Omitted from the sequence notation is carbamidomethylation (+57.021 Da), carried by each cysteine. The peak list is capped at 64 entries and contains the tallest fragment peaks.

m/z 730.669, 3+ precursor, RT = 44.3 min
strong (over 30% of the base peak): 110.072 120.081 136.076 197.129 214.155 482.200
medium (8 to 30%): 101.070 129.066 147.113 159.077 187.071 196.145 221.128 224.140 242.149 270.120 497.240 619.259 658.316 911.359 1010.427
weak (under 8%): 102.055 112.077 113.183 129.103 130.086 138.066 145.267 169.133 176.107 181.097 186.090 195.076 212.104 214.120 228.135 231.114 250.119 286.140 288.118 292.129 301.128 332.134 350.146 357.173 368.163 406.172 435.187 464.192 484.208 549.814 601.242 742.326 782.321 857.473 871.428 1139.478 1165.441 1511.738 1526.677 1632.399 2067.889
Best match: QIFTGEVNYQVEYHPDHN
Estimated confidence: 0.90
Monoisotopic mass: 2188.9814 Da
Bonds covered: 7 of 17
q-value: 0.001
Measured neutral mass: 2188.985 Da
Order not shown by the fragments: Q1-I2, F3-Q10, P15-D16, H17-N18
Peak annotations: a1 = 101.070 | imm(E) = 102.055 | imm(H) = 110.072 | imm(F) = 120.081 | imm(Y) = 136.076 | internal-TG = 159.077 | internal-GE = 187.071 | internal-VN = 214.120 | a2 = 214.155 | b2-H2O = 224.140 | internal-QV = 228.135 | b2 = 242.149 | y2 = 270.120 | internal-GEV = 286.140 | internal-TGE = 288.118 | internal-YQ = 292.129 | y5-H2O^2 = 301.128 | internal-HPD = 350.146 | internal-QVE = 357.173 | internal-NYQ = 406.172 | internal-FTGE = 435.187 | y4-H2O = 464.192 | y4 = 482.200 | y5-H2O = 601.242 | y5 = 619.259 | b6-H2O = 658.316 | y6 = 782.321 | b8-H2O = 871.428 | y7 = 911.359 | y8 = 1010.427

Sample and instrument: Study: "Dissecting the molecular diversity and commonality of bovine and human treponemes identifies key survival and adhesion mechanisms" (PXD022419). Sample details: organism: Treponema pedis; material: cell pellet. Protein cleavage by trypsin. Acquisition was done on Q Exactive.